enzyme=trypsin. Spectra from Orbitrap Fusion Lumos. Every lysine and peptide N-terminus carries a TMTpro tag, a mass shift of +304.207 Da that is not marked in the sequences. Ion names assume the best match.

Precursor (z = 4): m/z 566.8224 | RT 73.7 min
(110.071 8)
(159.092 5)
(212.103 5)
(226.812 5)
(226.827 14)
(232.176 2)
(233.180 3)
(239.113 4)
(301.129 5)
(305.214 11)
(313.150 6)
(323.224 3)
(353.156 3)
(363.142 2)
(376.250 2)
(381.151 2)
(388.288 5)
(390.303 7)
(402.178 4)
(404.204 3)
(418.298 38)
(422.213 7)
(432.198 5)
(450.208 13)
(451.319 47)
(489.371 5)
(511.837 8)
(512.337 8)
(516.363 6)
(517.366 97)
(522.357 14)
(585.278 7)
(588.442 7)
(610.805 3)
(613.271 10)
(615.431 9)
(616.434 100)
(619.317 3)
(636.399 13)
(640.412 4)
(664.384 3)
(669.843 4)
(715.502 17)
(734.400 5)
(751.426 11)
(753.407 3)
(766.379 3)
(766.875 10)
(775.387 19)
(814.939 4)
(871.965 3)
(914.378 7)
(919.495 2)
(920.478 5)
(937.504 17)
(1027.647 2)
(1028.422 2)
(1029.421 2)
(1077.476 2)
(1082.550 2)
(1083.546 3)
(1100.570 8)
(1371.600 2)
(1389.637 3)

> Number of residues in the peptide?
14 residues in total.

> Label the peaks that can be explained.
110.071	imm(H)
159.092	imm(W)
212.103	internal PN
239.113	internal TH
301.129	internal HY
305.214	tag ion
313.150	internal PNT
353.156	internal NTH
390.303	a1
402.178	internal THY
418.298	b1
450.208	internal PNTH
451.319	y1
489.371	a2
517.366	b2
522.357	y2
588.442	a3
610.805	y7-NH3^2
613.271	internal PNTHY
616.434	b3
619.317	y7^2
636.399	y3
664.384	b9^2
669.843	y8^2
715.502	b4
734.400	y4-NH3
751.426	y4
766.379	y10-H2O^2
766.875	y10-NH3^2
775.387	y10^2
814.939	b11^2
871.965	b12^2
919.495	y5-H2O
920.478	y5-NH3
937.504	y5
1027.647	b7
1082.550	y6-H2O
1083.546	y6-NH3
1100.570	y6

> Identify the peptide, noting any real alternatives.
LVVVPNTHYWDNAK
Estimated probability: 99%